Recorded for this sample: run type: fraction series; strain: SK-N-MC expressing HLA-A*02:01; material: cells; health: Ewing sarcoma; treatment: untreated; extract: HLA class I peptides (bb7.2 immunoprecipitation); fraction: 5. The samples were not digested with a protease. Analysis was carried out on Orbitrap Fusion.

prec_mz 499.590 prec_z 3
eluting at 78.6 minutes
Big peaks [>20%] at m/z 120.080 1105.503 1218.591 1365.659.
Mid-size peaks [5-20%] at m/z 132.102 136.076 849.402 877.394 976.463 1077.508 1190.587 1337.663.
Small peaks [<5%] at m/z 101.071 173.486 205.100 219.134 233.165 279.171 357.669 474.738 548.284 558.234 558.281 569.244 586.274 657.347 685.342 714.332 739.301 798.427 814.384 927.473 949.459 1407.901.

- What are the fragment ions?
  132.102 [y_1 +L] | 279.171 [y_2 +F] | 558.234 [b_5] | 714.332 [b_6 +R] | 357.669 [b_6 2+] | 877.394 [b_7 +Y] | 976.463 [b_8 +V] | 1105.503 [b_9 +E] | 1218.591 [b_10 +L] | 1365.659 [b_11 +F] | 101.071 [a_2] | 849.402 [a_7] | 1077.508 [a_9] | 1337.663 [a_11] | 548.284 [internal RYVE] | 586.274 [internal YEHR] | 120.080 [immonium F] | 136.076 [immonium Y]

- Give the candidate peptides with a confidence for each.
  * GAYEHRYVELFL, probability 0.99

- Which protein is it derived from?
  Heterogeneous nuclear ribonucleoprotein H (HNRNPH1, P31943), residues 370 to 381.

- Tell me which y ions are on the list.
  y1 and y2.

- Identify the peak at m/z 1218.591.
  That peak, m/z 1218.591, is b_10: the first 10 residues (GAYEHRYVEL), charge 1+.